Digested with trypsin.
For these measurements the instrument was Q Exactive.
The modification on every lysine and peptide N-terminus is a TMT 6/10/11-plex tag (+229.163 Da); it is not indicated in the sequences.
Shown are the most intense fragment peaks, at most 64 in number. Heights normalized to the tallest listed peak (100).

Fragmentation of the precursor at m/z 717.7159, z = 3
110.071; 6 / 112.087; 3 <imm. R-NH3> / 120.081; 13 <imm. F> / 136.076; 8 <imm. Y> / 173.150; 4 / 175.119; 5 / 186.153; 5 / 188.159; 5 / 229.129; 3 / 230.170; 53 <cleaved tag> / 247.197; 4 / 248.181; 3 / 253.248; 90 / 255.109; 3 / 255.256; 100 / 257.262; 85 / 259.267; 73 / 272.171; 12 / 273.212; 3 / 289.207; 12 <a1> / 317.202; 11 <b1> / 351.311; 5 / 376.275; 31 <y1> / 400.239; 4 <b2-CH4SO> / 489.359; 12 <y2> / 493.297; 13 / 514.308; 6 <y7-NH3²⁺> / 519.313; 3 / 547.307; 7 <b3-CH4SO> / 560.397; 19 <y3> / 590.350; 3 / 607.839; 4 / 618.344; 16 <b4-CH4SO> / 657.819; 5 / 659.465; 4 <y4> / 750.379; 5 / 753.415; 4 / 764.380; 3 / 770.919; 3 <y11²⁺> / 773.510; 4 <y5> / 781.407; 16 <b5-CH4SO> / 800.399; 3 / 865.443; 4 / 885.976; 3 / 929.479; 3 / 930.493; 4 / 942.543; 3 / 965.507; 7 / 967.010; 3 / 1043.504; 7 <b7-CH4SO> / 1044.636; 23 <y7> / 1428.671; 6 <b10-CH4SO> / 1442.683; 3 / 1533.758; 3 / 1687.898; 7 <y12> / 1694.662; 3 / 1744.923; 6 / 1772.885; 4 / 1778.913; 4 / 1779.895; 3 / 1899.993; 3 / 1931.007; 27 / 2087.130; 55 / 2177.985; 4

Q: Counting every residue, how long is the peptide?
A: It has 14 residues.

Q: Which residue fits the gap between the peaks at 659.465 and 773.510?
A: The residue mass of asparagine (N) is 114.043, which matches the gap of 114.045.

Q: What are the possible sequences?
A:
- SM[Oxidation]FAYFDRDNVALK [0.99]

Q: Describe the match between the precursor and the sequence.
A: The error is +1.1 ppm, given a calculated m/z of 717.7151.

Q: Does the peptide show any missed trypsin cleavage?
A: Count: 1. Location: after R8.